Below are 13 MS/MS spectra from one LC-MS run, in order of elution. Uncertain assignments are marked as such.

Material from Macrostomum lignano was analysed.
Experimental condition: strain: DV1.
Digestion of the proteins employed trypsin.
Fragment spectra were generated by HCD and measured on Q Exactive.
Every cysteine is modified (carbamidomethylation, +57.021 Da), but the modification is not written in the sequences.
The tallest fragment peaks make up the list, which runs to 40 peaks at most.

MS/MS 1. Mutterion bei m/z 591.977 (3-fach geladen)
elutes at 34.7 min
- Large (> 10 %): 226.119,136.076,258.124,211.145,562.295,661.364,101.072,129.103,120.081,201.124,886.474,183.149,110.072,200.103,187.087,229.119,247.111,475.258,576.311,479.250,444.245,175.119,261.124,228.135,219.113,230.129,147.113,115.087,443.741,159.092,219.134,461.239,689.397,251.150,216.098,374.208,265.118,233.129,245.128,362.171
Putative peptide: AWLSQNVSPQVSAQTR via the M+2 peak (prob. 90%)
Cleavages seen: 6 of 15 | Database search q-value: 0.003
Peak labels:
mz,ion
175.119,y1
475.258,y4
562.295,y5
661.364,y6
886.474,y8
443.741,y8 2+
258.124,b2
230.129,a2
101.072,immonium Q
159.092,immonium W
444.245,y8 2+ M+1

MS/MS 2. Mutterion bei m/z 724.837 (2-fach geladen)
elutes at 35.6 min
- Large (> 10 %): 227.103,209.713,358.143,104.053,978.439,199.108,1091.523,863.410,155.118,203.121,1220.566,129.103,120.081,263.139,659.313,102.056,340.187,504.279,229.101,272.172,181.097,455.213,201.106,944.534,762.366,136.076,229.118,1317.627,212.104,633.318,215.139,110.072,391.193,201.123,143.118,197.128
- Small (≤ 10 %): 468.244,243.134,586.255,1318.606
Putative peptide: MPELDTEEIRDT (prob. 90%)
Cleavages seen: 9 of 11 | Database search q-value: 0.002
Peak labels:
mz,ion
391.193,y3
504.279,y4
633.318,y5
762.366,y6
863.410,y7
978.439,y8
1091.523,y9
1220.566,y10
1317.627,y11
659.313,y11 2+
229.101,b2
358.143,b3
586.255,b5
102.056,y1-H2O
201.106,a2
199.108,int(PE-CO)
201.123,int(LD-CO)
215.139,int(EL-CO)
227.103,int(PE)
229.118,int(LD)
243.134,int(EL)
340.187,int(PEL)
455.213,int(PELD)
104.053,immonium M

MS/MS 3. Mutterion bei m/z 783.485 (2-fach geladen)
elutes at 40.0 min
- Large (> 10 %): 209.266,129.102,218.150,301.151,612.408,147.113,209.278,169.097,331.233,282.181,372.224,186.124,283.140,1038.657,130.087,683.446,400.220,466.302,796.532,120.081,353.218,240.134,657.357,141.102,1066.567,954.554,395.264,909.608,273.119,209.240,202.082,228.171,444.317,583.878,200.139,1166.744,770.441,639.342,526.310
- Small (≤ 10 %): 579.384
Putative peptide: VSNVKEIIAPALLAK (prob. 99%)
Cleavages seen: 12 of 14 | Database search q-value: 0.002
Peak labels:
mz,ion
147.113,y1
218.150,y2
331.233,y3
444.317,y4
612.408,y6
683.446,y7
796.532,y8
909.608,y9
1038.657,y10
1166.744,y11
583.878,y11 2+
301.151,b3
400.220,b4
657.357,b6
770.441,b7
954.554,b9
526.310,b10 2+
129.102,y1-H2O
130.087,y1-NH3
200.139,y2-H2O
169.097,b2-H2O
283.140,b3-H2O
639.342,b6-H2O
372.224,a4
202.082,int(SN)
228.171,int(VK)
240.134,int(APA)
282.181,int(IAP)
353.218,int(IAPA)
395.264,int(IIAP)
466.302,int(PALLA)

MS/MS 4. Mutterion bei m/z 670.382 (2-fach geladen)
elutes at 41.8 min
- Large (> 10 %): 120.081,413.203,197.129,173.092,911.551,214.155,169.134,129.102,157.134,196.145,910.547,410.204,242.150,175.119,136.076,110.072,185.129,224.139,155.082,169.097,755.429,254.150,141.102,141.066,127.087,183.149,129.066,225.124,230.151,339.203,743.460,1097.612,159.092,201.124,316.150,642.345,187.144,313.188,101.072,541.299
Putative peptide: QLADPAALQALAR via the M+2 peak (prob. 65%)
Peak labels:
mz,ion
175.119,y1
910.547,y9
242.150,b2
313.188,b3
541.299,y5-NH3
224.139,b2-H2O
225.124,b2-NH3
410.204,b4-H2O
101.072,a1
214.155,a2
911.551,y9 M+1

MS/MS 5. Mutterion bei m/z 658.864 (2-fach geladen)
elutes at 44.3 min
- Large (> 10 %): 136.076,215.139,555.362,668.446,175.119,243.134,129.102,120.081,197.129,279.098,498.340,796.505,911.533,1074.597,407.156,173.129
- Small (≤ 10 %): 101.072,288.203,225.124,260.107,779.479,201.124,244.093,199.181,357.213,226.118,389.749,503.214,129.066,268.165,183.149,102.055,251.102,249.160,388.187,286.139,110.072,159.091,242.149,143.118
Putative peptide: ELYDQLGPIIR (prob. 99%)
Cleavages seen: 8 of 10 | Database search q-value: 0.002
Peak labels:
mz,ion
175.119,y1
288.203,y2
498.340,y4
555.362,y5
668.446,y6
796.505,y7
911.533,y8
1074.597,y9
243.134,b2
779.479,y7-NH3
225.124,b2-H2O
388.187,b3-H2O
503.214,b4-H2O
102.055,a1
215.139,a2
242.149,int(QL)
244.093,int(DQ)
251.102,int(YD-CO)
268.165,int(LGP)
279.098,int(YD)
407.156,int(YDQ)
101.072,immonium Q
136.076,immonium Y

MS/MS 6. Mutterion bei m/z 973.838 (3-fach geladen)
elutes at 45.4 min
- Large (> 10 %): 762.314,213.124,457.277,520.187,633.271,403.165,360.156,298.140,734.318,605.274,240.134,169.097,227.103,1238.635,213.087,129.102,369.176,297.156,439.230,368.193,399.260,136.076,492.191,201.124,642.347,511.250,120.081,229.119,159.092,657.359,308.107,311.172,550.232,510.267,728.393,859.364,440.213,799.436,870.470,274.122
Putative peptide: DLLSNVGSSVGAAPAAGAAAPEAAAAAAEPAAAK via the M+1 peak (prob. 60%)
Peak labels:
mz,ion
457.277,y5
657.359,y7
728.393,y8
799.436,y9
870.470,y10
1238.635,y14
229.119,b2
642.347,b6
129.102,y1-H2O
201.124,a2

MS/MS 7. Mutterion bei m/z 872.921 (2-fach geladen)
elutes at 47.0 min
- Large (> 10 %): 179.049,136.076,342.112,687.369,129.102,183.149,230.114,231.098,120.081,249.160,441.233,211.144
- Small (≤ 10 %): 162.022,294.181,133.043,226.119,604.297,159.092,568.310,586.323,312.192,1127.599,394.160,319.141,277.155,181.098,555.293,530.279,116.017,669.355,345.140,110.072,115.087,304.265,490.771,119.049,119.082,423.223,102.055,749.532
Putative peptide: TQDKLTPLTEYIYC (prob. 90%)
Cleavages seen: 7 of 13 | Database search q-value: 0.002
Peak labels:
mz,ion
179.049,y1
342.112,y2
230.114,b2
345.140,b3
586.323,b5
687.369,b6
1127.599,b10
568.310,b5-H2O
669.355,b6-H2O
490.771,b9-H2O 2+
555.293,b10-H2O 2+
183.149,int(PL-CO)
211.144,int(PL)
231.098,int(TE)
249.160,int(YI-CO)
277.155,int(YI)
294.181,int(LTP-H2O)
312.192,int(LTP)
394.160,int(TEY)
441.233,int(PLTE)
604.297,int(PLTEY)
102.055,immonium E
133.043,immonium C(cam)
136.076,immonium Y

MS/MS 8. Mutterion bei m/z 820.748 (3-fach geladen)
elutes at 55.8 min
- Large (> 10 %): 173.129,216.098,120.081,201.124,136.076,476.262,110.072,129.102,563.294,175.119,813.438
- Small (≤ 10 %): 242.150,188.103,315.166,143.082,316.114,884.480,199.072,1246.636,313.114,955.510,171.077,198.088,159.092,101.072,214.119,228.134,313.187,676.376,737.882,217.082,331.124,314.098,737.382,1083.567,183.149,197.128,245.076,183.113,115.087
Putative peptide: SINTDEAAALGAVYQAAHLSPGFR via the M+1 peak (prob. 99%)
Cleavages seen: 12 of 23 | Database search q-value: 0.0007
Peak labels:
mz,ion
175.119,y1
476.262,y4
563.294,y5
676.376,y6
813.438,y7
884.480,y8
955.510,y9
1083.567,y10
1246.636,y11
737.382,y14 2+
201.124,b2
315.166,b3
183.113,b2-H2O
173.129,a2
115.087,int(AA-CO)
143.082,int(AA)
188.103,int(NT-CO)
198.088,int(NT-H2O)
199.072,int(TD-H2O)
214.119,int(AAA)
216.098,int(NT)
217.082,int(TD)
228.134,int(IN)
242.150,int(ALG)
245.076,int(DE)
313.114,int(NTD-H2O)
313.187,int(AALG)
316.114,int(DEA)
331.124,int(NTD)
101.072,immonium Q
110.072,immonium H
120.081,immonium F
136.076,immonium Y
737.882,y14 2+ M+1

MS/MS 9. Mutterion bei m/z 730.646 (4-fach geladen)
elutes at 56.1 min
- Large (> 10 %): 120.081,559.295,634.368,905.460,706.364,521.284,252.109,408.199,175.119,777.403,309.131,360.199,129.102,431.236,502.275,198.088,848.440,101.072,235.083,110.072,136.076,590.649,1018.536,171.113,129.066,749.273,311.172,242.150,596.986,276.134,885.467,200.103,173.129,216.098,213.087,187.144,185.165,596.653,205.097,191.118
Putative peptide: NHGVILPDANKAQTIQSLIGAAFGAAGQR via the M+1 peak (prob. 98%)
Cleavages seen: 16 of 28 | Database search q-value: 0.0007
Peak labels:
mz,ion
175.119,y1
360.199,y3
431.236,y4
502.275,y5
559.295,y6
706.364,y7
777.403,y8
848.440,y9
905.460,y10
1018.536,y11
252.109,b2
309.131,b3
408.199,b4
521.284,b5
634.368,b6
596.653,b17 3+
235.083,b2-NH3
885.467,b17-H2O 2+
129.066,int(GA)
171.113,int(IG)
198.088,int(QS-H2O)
200.103,int(AQ)
205.097,int(FG)
213.087,int(PD)
216.098,int(QS)
242.150,int(IQ)
276.134,int(AFG)
101.072,immonium Q
110.072,immonium H
120.081,immonium F
596.986,b17 3+ M+1

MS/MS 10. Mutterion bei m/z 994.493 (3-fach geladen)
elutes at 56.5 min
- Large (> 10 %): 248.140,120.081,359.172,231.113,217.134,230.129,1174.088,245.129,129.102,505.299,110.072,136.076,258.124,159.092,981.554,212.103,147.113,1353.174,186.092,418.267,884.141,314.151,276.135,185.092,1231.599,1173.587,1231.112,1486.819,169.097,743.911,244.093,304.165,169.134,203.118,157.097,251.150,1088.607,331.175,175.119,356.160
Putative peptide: QFPFNPNMTEEHYKQLEELVSGTLK via the M+2 peak (prob. 85%)
Cleavages seen: 5 of 24 | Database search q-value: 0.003
Peak labels:
mz,ion
147.113,y1
418.267,y4
505.299,y5
1173.587,y20 2+
276.135,b2
129.102,y1-H2O
258.124,b2-H2O
356.160,b3-NH3
248.140,a2
359.172,int(PFN)
110.072,immonium H
120.081,immonium F
136.076,immonium Y
1174.088,y20 2+ M+1

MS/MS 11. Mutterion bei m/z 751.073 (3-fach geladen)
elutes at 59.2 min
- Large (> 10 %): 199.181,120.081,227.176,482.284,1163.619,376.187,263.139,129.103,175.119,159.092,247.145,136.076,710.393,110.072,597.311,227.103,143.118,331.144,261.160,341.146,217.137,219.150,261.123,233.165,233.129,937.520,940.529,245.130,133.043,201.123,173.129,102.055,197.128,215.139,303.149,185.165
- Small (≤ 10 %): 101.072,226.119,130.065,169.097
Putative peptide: ILVGGFGLCGIPENLIDGLHR via the M+1 peak (prob. 90%)
Cleavages seen: 7 of 20 | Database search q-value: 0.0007
Peak labels:
mz,ion
175.119,y1
482.284,y4
597.311,y5
710.393,y6
937.520,y8
1163.619,y10
227.176,b2
199.181,a2
227.103,int(PE)
331.144,int(GLC)
341.146,int(PEN)
102.055,immonium E
110.072,immonium H
120.081,immonium F
133.043,immonium C(cam)

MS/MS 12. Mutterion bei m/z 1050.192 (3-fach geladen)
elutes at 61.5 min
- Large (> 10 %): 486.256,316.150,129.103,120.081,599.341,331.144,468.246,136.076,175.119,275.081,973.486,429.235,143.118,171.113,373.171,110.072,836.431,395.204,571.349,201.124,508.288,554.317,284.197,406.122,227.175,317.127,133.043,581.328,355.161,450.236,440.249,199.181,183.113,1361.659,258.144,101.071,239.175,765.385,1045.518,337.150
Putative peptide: LGISDLIVCGLATDVCVGSTAAHAQELGYR via the M+2 peak (prob. 90%)
Cleavages seen: 10 of 29 | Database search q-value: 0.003
Peak labels:
mz,ion
175.119,y1
395.204,y3
508.288,y4
765.385,y6
836.431,y7
973.486,y8
171.113,b2
284.197,b3
486.256,b5
599.341,b6
468.246,b5-H2O
581.328,b6-H2O
143.118,a2
571.349,a6
183.113,int(IS-H2O)
199.181,int(LI-CO)
201.124,int(IS)
227.175,int(LI)
258.144,int(GIS)
316.150,int(ISD)
317.127,int(VCG)
331.144,int(CGL)
373.171,int(GISD)
429.235,int(ISDL)
101.071,immonium Q
110.072,immonium H
133.043,immonium C(cam)
136.076,immonium Y

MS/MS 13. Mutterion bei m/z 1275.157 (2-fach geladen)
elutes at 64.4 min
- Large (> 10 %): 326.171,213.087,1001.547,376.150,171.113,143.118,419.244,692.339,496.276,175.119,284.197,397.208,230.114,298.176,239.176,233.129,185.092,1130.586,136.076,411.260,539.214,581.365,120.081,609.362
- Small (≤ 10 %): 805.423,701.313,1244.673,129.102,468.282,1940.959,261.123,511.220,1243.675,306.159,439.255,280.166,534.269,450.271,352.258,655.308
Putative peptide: AVLPDLPYDYSALEPVISADIMR via the M+1 peak (prob. 99%)
Cleavages seen: 13 of 22 | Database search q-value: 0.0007
Peak labels:
mz,ion
175.119,y1
306.159,y2
419.244,y3
534.269,y4
692.339,y6
805.423,y7
1001.547,y9
1130.586,y10
1243.675,y11
171.113,b2
284.197,b3
496.276,b5
609.362,b6
143.118,a2
468.282,a5
581.365,a6
185.092,int(PD-CO)
213.087,int(PD)
233.129,int(PY-CO)
261.123,int(PY)
326.171,int(LPD)
376.150,int(PYD)
439.255,int(LPDL)
539.214,int(PYDY)
701.313,int(PDLPYD)
136.076,immonium Y
1244.673,y11 M+1